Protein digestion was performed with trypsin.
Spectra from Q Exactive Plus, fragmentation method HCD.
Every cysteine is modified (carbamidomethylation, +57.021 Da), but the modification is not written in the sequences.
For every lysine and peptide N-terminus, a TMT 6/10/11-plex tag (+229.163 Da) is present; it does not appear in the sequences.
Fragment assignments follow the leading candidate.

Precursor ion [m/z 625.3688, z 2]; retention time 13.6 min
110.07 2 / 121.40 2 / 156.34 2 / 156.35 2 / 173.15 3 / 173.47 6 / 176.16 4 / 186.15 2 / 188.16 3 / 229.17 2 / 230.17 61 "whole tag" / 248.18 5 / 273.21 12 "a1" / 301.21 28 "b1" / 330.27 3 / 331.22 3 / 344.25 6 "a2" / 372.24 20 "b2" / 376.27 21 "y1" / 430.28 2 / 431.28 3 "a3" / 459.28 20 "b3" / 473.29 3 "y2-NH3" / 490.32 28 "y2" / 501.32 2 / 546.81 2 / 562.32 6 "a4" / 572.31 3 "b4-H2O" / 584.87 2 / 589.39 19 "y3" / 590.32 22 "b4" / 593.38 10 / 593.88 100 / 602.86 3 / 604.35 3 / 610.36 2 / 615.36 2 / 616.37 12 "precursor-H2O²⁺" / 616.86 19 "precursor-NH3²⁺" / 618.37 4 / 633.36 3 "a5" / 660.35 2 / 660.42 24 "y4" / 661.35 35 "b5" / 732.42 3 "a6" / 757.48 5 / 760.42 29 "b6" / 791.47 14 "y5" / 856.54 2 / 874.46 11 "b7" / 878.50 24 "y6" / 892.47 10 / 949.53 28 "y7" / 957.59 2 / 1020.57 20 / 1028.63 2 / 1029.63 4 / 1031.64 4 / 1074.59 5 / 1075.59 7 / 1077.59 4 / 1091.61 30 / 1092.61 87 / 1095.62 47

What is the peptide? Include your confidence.
- AASMAVNK 99%

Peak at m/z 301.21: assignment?
The peak at m/z 301.21 is assigned to b1, which represents the first residue (A), charge 1+.

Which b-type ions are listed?
b1, b2, b3, b4, b5, b6 and b7.